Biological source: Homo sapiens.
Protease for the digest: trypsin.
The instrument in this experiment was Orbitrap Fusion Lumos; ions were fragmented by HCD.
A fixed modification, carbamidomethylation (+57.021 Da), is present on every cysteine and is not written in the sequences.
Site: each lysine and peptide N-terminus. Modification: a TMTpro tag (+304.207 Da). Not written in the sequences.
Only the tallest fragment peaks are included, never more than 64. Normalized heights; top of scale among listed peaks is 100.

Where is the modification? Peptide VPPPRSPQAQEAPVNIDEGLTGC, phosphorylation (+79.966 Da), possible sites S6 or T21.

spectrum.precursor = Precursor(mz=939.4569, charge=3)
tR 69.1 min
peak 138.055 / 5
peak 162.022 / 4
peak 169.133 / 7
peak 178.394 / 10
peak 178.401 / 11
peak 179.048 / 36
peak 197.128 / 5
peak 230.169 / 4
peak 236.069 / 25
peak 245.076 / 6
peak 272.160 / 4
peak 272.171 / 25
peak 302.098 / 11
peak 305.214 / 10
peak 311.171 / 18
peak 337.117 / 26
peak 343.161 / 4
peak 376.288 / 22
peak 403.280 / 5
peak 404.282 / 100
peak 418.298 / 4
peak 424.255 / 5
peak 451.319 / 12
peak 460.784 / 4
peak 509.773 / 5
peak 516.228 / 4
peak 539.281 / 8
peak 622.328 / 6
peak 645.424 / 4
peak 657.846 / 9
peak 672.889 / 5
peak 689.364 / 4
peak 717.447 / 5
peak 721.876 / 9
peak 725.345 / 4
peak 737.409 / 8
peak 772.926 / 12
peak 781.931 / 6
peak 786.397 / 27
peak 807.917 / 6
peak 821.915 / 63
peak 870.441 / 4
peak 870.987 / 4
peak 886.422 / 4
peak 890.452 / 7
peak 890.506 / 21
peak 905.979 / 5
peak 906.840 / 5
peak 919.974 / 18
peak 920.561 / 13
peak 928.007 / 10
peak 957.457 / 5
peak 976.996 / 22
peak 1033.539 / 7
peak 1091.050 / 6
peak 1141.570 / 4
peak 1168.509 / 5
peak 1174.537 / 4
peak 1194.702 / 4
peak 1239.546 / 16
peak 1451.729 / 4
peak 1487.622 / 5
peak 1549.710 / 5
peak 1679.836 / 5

ion(s): y3 at 337.117, b11^2 at 786.397 and b12^2 at 821.915 | fits: S6 | does not fit: T21. The peptide is VPPPRS(+79.97)PQAQEAPVNIDEGLTGC, with the modification on S6.

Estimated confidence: almost certain
Annotation:
* 169.133 = internal-PV-CO
* 179.048 = y1
* 197.128 = internal-PV
* 236.069 = y2
* 245.076 = internal-DE
* 272.160 = internal-GLT
* 302.098 = internal-DEG
* 305.214 = tag ion
* 311.171 = internal-PVN
* 337.117 = y3
* 343.161 = internal-NID
* 376.288 = a1
* 404.282 = b1
* 424.255 = internal-PVNI
* 460.784 = b6-H3PO4^2
* 509.773 = b6^2
* 539.281 = internal-PVNID
* 622.328 = b8^2
* 657.846 = b9^2
* 672.889 = b10-H3PO4^2
* 721.876 = b10^2
* 737.409 = b11-H3PO4^2
* 772.926 = b12-H3PO4^2
* 786.397 = b11^2
* 821.915 = b12^2
* 870.441 = b13^2
* 870.987 = b14-H3PO4^2
* 919.974 = b14^2
* 920.561 = b6-H3PO4
* 928.007 = b15-H3PO4^2
* 976.996 = b15^2
* 1033.539 = b16^2
* 1091.050 = b17^2
* 1174.537 = y11